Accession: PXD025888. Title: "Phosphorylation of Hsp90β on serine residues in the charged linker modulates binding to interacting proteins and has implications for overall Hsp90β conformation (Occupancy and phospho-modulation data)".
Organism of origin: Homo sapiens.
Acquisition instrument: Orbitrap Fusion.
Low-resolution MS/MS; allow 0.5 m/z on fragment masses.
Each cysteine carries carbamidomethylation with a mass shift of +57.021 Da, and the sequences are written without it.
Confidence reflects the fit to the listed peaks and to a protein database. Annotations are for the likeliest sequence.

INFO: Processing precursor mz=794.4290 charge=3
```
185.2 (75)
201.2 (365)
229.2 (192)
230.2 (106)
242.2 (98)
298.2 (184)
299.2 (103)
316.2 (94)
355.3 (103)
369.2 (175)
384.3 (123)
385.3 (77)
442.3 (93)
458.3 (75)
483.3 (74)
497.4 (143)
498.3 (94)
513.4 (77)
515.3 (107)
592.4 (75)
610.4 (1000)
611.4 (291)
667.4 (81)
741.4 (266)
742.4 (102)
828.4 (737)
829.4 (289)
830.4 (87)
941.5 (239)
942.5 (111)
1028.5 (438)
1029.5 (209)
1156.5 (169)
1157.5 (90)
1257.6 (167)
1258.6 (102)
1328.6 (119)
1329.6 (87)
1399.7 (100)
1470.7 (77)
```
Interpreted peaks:
ion	m/z
y6	610.4
y8	828.4
y10	1028.5
a2	201.2
y6+i	611.4
y8+i	829.4
y7	741.4
y9	941.5
y10+i	1029.5
b2	229.2
b3-H2O	298.2
b4-H2O	369.2
y11	1156.5
y12	1257.6
b6-H2O	497.4
y13	1328.6
y9+i	942.5
b6	515.3
y3	355.3
y7+i	742.4
y12+i	1258.6
y14	1399.7
y2	242.2
b3	316.2
y4	442.3
y11+i	1157.5
y13+i	1329.6
b8-H2O	667.4
y5	513.4
y15	1470.7
b5	458.3
y1	185.2
y6-H2O	592.4
Candidate: DLSAAGIGLLAAATQSLSMPASLGR[+10.0083]
Probability: 0.99
Also possible: -
Monoisotopic mass: 2380.2660 Da; Precursor error: -0.3 ppm; Intensity explained: 91%; Measured neutral mass: 2380.265 Da